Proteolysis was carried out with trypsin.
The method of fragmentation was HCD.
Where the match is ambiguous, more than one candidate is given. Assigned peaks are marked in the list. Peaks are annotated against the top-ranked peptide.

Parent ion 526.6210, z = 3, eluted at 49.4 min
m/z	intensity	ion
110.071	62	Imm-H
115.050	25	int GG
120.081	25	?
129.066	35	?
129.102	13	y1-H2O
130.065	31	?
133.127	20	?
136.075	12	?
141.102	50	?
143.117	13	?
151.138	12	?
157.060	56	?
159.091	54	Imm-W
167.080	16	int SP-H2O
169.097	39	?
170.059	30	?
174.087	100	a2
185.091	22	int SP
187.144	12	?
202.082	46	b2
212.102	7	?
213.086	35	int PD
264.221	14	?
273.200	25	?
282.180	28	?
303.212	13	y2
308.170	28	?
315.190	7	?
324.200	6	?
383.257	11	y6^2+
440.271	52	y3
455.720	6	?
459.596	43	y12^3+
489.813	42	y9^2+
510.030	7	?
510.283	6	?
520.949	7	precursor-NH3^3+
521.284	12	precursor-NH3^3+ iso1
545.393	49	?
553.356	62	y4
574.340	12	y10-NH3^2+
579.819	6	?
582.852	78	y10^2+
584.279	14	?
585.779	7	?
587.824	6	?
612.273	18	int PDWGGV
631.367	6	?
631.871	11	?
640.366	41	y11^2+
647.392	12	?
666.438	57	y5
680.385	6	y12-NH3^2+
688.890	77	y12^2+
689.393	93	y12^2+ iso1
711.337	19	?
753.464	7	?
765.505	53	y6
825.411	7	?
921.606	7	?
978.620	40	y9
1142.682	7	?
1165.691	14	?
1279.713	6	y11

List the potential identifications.
- NSPDWGGVVILHRK	99%